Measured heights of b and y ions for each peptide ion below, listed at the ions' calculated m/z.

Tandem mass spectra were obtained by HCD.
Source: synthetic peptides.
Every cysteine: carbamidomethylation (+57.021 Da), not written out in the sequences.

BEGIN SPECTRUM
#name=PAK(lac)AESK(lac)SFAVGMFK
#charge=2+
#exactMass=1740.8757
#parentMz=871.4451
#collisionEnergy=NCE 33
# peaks
147.113: 31 (y1)
169.097: 26 (b2)
294.181: 42 (y2)
369.213: 100 (b3)
425.222: 13 (y3)
440.250: 39 (b4)
482.243: 82 (y4)
569.293: 23 (b5)
581.312: 40 (y5)
652.349: 27 (y6)
656.325: 7 (b6)
798.392: 5 (b14^2)
799.417: 20 (y7)
856.441: 4 (b7)
886.449: 38 (y8)
943.473: 9 (b8)
1086.565: 23 (y9)
1161.579: 9 (b10)
1173.597: 41 (y10)
1302.640: 51 (y11)
1373.677: 66 (y12)
1573.793: 14 (y13)
1644.830: 11 (y14)
END SPECTRUM

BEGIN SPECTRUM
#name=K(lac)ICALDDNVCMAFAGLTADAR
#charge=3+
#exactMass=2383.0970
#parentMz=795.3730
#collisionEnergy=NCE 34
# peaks
175.119: 22 (y1)
246.156: 76 (y2)
314.207: 12 (b2)
361.183: 9 (y3)
432.220: 9 (y4)
461.243: 3 (y9^2)
533.268: 26 (y5)
646.352: 14 (y6)
703.373: 100 (y7)
774.410: 74 (y8)
921.479: 70 (y9)
992.516: 55 (y10)
1123.556: 30 (y11)
END SPECTRUM

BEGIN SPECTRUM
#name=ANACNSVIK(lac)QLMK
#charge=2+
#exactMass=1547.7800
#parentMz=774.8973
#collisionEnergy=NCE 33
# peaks
147.113: 27 (y1)
186.087: 97 (b2)
257.124: 63 (b3)
278.153: 31 (y2)
391.237: 31 (y3)
519.296: 41 (y4)
719.412: 86 (y5)
832.496: 100 (y6)
931.565: 51 (y7)
1018.597: 60 (y8)
1132.639: 62 (y9)
END SPECTRUM

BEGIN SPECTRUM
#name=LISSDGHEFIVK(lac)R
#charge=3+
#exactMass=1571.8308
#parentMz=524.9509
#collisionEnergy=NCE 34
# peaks
175.119: 30 (y1)
227.175: 16 (b2)
314.207: 2 (b3)
375.235: 15 (y2)
474.303: 27 (y3)
500.782: 25 (y7^2)
529.293: 18 (y8^2)
586.807: 14 (y9^2)
587.388: 25 (y4)
630.323: 17 (y10^2)
673.839: 100 (y11^2)
730.381: 11 (y12^2)
734.456: 73 (y5)
863.499: 76 (y6)
986.458: 1 (b9)
1000.557: 9 (y7)
1057.579: 9 (y8)
1172.606: 6 (y9)
1259.638: 3 (y10)
END SPECTRUM

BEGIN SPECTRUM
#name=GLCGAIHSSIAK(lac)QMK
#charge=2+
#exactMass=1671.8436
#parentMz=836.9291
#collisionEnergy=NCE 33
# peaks
147.113: 37 (y1)
171.113: 9 (b2)
278.153: 30 (y2)
388.165: 15 (b4)
406.212: 19 (y3)
459.202: 12 (b5)
551.290: 17 (y9^2)
606.328: 27 (y4)
643.350: 14 (y11^2)
677.365: 30 (y5)
877.481: 27 (y7)
964.513: 76 (y8)
1101.572: 100 (y9)
1214.656: 16 (y10)
1342.715: 21 (y12)
END SPECTRUM

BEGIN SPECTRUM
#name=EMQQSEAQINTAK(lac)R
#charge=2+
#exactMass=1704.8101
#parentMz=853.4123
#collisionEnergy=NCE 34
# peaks
175.119: 44 (y1)
261.090: 7 (b2)
375.235: 13 (y2)
389.149: 12 (b3)
446.272: 17 (y3)
547.320: 17 (y4)
604.240: 4 (b5)
661.363: 75 (y5)
774.447: 63 (y6)
804.319: 4 (b7)
902.505: 61 (y7)
973.543: 85 (y8)
1102.585: 46 (y9)
1189.617: 100 (y10)
1317.676: 39 (y11)
1445.734: 9 (y12)
END SPECTRUM

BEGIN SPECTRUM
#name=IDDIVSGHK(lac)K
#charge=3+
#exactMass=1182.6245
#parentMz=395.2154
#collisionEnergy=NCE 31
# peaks
147.113: 81 (y1)
229.118: 43 (b2)
314.674: 13 (y5^2)
344.145: 48 (b3)
347.229: 18 (y2)
364.208: 34 (y6^2)
420.751: 20 (y7^2)
457.229: 4 (b4)
478.264: 29 (y8^2)
484.288: 11 (y3)
535.777: 20 (y9^2)
541.309: 19 (y4)
556.298: 1 (b5)
628.341: 100 (y5)
643.330: 3 (b6)
700.351: 1 (b7)
727.410: 70 (y6)
840.494: 7 (y7)
955.521: 2 (y8)
END SPECTRUM

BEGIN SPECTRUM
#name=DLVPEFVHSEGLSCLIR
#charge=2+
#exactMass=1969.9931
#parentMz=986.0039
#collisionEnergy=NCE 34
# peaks
175.119: 39 (y1)
229.118: 70 (b2)
288.203: 10 (y2)
328.187: 10 (b3)
561.318: 6 (y4)
586.298: 23 (y10^2)
635.832: 5 (y11^2)
648.350: 8 (y5)
701.350: 5 (b6)
773.888: 4 (y13^2)
800.419: 4 (b7)
818.455: 32 (y7)
822.414: 49 (y14^2)
871.948: 4 (y15^2)
947.498: 24 (y8)
1034.530: 70 (y9)
1153.552: 8 (b10)
1171.589: 100 (y10)
1270.657: 32 (y11)
1417.726: 13 (y12)
1546.768: 10 (y13)
1643.821: 55 (y14)
END SPECTRUM

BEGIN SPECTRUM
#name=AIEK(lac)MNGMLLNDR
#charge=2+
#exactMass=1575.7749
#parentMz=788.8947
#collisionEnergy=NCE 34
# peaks
175.119: 28 (y1)
185.128: 23 (b2)
290.146: 7 (y2)
314.171: 8 (b3)
404.189: 23 (y3)
514.287: 13 (b4)
517.273: 27 (y4)
630.357: 26 (y5)
632.313: 1 (y10^2)
645.328: 1 (b5)
761.397: 11 (y6)
816.392: 2 (b7)
818.419: 44 (y7)
932.462: 89 (y8)
947.432: 1 (b8)
1063.502: 100 (y9)
1263.618: 36 (y10)
1392.661: 31 (y11)
END SPECTRUM